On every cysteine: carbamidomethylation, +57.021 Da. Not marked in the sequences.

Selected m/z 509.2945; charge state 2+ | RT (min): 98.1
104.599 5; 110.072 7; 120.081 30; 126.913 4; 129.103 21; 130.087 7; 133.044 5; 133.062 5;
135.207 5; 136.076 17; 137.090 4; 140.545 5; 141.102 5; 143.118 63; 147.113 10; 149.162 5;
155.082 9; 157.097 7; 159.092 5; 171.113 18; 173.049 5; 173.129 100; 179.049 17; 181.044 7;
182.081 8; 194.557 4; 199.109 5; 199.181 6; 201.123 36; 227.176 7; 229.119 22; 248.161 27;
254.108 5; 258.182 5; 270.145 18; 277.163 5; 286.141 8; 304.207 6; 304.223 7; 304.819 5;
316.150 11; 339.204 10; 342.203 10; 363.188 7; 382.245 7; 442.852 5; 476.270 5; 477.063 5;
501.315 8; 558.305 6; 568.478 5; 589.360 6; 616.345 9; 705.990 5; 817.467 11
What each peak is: y1-H2O at 129.103; y1-NH3 at 130.087; y1 at 147.113; a2 at 173.129; b2 at 201.123; y2 at 248.161; b3 at 316.150; internal LDL at 342.203; y3 at 363.188; y4 at 476.270; y5 at 589.360; y7 at 817.467
Candidate peptides:
#1 SLDLLLDTK - 98%
Chemical formula: C45H80N10O16
Mass error: -0.9 ppm
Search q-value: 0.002
Precursor neutral mass: 1016.574 Da
Residues the ladder does not order: S1-L2

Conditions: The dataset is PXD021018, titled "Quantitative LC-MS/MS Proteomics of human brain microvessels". This sample is of Homo sapiens origin. Sample details: material: brain microvessels; extract: tryptic peptides (FASP). Cleavage enzyme: trypsin. Instrument: Q Exactive HF; fragmentation: HCD.